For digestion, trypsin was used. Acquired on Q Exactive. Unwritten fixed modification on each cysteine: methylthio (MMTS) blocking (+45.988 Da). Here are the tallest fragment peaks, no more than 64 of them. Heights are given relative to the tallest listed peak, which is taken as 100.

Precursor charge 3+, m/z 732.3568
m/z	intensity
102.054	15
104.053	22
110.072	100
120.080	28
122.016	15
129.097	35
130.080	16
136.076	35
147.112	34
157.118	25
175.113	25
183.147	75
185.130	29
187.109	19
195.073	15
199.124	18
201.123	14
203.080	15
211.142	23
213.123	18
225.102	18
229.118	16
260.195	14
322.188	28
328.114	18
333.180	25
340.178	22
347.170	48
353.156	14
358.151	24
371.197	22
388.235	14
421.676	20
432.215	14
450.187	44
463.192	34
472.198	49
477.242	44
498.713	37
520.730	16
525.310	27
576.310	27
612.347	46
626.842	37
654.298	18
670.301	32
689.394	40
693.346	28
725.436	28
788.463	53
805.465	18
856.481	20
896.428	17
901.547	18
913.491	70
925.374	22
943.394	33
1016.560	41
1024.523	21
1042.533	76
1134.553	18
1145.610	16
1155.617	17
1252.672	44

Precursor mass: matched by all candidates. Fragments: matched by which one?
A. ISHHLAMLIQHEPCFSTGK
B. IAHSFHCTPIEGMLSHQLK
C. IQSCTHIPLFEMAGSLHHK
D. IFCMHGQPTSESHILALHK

Choice B, IAHSFHCTPIEGMLSHQLK. b and y ions matched to peaks: 3 for A, 20 for B, 1 for C and 1 for D.

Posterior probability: 99%
Assigned peaks: 102.054 (imm(E)), 104.053 (imm(M)), 110.072 (imm(H)), 120.080 (imm(F)), 147.112 (y_1+), 183.147 (internal PI-CO), 185.130 (b_2+), 201.123 (internal LS), 211.142 (internal PI), 260.195 (y_2+), 322.188 (b_3+), 347.170 (b_6++), 353.156 (internal SHQ), 421.676 (b_7++), 463.192 (b_8-H2O++), 472.198 (b_8++), 520.730 (b_9++), 525.310 (y_4+), 612.347 (y_5+), 626.842 (y_11++), 670.301 (b_12++), 693.346 (b_6+), 725.436 (y_6+), 856.481 (y_7+), 913.491 (y_8+), 925.374 (b_8-H2O+), 943.394 (b_8+), 1024.523 (y_9-H2O+), 1042.533 (y_9+), 1155.617 (y_10+), 1252.672 (y_11+)